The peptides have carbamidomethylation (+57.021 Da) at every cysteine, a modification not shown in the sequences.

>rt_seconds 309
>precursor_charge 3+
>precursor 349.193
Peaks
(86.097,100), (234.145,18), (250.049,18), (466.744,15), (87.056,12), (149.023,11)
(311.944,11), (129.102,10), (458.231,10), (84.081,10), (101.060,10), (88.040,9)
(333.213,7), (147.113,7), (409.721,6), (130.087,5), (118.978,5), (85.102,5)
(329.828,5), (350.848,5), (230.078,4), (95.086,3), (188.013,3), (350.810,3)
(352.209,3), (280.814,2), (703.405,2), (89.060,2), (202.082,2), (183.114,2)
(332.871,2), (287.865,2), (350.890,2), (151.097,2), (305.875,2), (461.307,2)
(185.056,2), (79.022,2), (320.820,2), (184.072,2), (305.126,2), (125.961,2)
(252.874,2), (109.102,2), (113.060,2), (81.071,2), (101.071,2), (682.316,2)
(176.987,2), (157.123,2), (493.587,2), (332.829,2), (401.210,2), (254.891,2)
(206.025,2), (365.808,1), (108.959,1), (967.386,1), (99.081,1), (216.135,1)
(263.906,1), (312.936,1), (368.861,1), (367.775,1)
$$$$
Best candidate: INDNQKVSK, high
Mods: none
Molecular formula: C43H76N14O16
Theoretical neutral mass: 1044.5564 Da
Matched intensity: 63%
From protein: Troponin T, cardiac muscle (TNNT2, P45379)
Order taken from the database: N4-Q5
Ions assigned: imm. K-NH3 at 84.08; imm. L/I at 86.10; imm. N at 87.06; imm. D at 88.04; imm. Q at 101.07; y(1)-H2O+ at 129.10; y(1)-NH3+ at 130.09; y(1)+ at 147.11; internal-ND-CO at 202.08; y(2)-H2O+ at 216.14; internal-ND at 230.08; y(2)+ at 234.15; y(3)+ at 333.21; y(6)++ at 352.21; y(7)-NH3++ at 401.21; y(7)++ at 409.72; y(8)-NH3++ at 458.23; y(4)+ at 461.31; y(8)++ at 466.74; y(6)+ at 703.41

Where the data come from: Species of origin: Homo sapiens. The protease used was trypsin. Precursor fragmentation: HCD.